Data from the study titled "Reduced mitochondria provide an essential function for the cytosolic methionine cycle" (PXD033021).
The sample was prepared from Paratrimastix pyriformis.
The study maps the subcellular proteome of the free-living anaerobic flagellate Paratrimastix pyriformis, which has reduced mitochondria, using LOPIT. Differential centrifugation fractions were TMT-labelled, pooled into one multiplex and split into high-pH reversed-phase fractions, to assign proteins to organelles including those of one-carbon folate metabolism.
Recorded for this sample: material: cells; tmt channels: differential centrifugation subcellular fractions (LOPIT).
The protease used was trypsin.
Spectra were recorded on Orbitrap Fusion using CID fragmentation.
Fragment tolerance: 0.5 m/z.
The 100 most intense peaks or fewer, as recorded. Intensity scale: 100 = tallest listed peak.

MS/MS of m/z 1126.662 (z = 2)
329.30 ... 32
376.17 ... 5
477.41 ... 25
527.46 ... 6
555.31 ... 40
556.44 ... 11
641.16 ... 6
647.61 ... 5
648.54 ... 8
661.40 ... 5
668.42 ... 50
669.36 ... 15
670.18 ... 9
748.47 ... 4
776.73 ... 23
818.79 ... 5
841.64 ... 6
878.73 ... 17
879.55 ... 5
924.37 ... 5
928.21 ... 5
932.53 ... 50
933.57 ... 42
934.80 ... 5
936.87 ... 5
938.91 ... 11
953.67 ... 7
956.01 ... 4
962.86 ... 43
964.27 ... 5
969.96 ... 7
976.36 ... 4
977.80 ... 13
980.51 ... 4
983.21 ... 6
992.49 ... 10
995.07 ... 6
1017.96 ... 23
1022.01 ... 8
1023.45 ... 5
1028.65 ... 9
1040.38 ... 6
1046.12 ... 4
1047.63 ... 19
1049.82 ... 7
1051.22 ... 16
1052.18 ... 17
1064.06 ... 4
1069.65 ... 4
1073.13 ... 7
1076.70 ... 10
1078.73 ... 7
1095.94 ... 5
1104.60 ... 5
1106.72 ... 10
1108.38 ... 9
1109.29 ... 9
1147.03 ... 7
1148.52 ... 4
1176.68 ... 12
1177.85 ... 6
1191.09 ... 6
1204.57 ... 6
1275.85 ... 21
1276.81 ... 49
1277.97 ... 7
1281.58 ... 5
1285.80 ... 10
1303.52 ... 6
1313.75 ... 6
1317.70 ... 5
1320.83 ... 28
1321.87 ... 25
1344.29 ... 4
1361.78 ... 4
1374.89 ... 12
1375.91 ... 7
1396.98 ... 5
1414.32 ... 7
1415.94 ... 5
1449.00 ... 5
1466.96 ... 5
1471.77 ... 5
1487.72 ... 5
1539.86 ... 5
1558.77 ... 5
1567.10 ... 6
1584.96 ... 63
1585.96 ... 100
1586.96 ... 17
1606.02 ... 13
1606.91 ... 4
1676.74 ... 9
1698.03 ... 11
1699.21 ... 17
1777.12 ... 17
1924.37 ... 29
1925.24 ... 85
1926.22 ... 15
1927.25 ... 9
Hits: {"(+229.16)-VPEIPLVVQ(+0.98)DGVEAVTK(+229.16)": "99%"}
Intensity explained: 45%
Bond coverage: 13 of 16
Source protein: 60S ribosomal protein L4-B (PAPYR_3199, A0ABQ8UQ40)
Location: 733-749
Peaks accounted for: 329.30 b1, 376.17 y1, 477.41 y2, 527.46 a3, 555.31 b3, 556.44 b3 iso1, 647.61 y4, 668.42 b4, 669.36 b4 iso1, 776.73 y5, 878.73 b6, 879.55 b6 iso1, 932.53 y7, 962.86 y16²⁺, 977.80 b7, 1047.63 y8, 1076.70 b8, 1176.68 y9, 1275.85 y10, 1320.83 b10, 1321.87 b10 iso1, 1374.89 y11, 1375.91 y11 iso1, 1449.00 a12, 1567.10 y13-H2O, 1584.96 y13, 1606.02 b13, 1606.91 b13 iso1, 1676.74 b14, 1698.03 y14, 1924.37 y16